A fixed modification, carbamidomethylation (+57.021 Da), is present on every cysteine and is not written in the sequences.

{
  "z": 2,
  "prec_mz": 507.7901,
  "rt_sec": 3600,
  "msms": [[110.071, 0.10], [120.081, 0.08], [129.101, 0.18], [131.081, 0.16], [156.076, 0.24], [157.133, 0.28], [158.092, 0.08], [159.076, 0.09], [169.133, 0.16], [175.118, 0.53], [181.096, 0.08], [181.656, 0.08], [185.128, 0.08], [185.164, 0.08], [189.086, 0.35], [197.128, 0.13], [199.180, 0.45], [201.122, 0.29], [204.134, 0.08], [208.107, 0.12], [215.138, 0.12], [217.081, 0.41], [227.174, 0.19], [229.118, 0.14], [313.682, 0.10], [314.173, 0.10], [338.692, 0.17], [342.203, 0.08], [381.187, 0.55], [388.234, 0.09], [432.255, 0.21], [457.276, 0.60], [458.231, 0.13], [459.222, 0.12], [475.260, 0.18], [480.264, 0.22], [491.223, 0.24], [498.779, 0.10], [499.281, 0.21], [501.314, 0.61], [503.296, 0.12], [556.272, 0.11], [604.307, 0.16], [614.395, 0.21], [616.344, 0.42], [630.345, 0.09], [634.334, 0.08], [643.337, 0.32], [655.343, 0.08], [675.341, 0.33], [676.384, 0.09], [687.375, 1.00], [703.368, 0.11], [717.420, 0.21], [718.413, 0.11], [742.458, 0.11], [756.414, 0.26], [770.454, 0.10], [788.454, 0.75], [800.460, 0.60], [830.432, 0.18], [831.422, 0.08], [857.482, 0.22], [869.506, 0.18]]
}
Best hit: QPIPVVPGAH (good)
Calculated monoisotopic mass: 1013.5658 Da | Error: -0.2 ppm | Matched intensity: 19% | Backbone bonds with an ion: 5 of 9 | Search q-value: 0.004 | From protein: L-aspartate oxidase (nadB, P9WJJ9) | Residues: 331-340 | Neutral mass: 1013.566 Da | Specificity: one end was not made by the enzyme
Peak assignments: 110.071 imm(H); 156.076 y1; 208.107 b2-H2O; 338.692 y7 2+; 381.187 y4; 480.264 y5; 498.779 p-H2O 2+; 499.281 p-NH3 2+; 676.384 y7; 770.454 b8-H2O; 788.454 b8

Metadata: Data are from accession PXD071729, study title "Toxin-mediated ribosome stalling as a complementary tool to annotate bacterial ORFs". The biological material was derived from Mycobacterium tuberculosis H37Rv. Protease for the digest: trypsin. MS instrument: Orbitrap Eclipse.